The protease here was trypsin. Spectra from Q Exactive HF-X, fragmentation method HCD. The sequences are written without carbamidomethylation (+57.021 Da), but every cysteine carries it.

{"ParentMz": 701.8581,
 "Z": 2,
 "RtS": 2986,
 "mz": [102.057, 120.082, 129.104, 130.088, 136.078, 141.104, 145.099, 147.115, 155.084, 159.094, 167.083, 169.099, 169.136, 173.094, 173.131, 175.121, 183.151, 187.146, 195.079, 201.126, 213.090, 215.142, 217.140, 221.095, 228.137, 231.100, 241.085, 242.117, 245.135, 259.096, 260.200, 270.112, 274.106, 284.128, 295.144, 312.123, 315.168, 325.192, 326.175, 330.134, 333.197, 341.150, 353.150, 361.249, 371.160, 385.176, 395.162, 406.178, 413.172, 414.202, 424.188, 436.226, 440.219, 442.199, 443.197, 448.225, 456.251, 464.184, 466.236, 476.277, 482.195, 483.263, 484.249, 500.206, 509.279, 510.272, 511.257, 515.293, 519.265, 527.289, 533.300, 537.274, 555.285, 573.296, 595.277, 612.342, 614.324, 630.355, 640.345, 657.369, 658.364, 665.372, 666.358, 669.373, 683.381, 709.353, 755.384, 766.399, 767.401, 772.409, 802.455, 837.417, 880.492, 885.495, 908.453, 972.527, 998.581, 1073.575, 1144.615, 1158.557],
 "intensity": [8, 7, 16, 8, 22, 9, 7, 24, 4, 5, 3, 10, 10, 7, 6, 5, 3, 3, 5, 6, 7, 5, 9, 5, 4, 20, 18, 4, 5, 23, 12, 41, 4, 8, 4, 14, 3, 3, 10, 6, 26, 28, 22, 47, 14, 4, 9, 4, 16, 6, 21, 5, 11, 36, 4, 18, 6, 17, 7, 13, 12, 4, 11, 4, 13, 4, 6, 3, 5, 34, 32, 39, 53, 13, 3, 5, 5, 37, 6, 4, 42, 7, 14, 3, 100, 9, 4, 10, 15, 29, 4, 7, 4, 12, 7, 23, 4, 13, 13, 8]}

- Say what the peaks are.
  a1 at 102.06, y1-H2O at 129.10, y1-NH3 at 130.09, y1 at 147.12, W immonium at 159.09, a2 at 231.10, b2-H2O at 241.09, b2 at 259.10, b3-H2O at 312.12, int. SIN at 315.17, int. INP at 325.19, int. PID at 326.18, b3 at 330.13, y2 at 333.20, b4-H2O at 413.17, int. NPID at 440.22, y3 at 448.23, b5-H2O at 500.21, y5 at 658.36, y6-NH3 at 755.38, y6 at 772.41, y7 at 885.50, y8 at 972.53, y9 at 1073.58, y10 at 1144.62

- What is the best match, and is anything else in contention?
  EEATSINPIDWK, probability 99%
Another precursor seems to contribute: IMSYAQGFAQMR/2 at m/z 701.85, with y1 at 175.12, b2 at 245.14, y6 at 709.35, y7 at 837.42, y8 at 908.45, y10 at 1158.56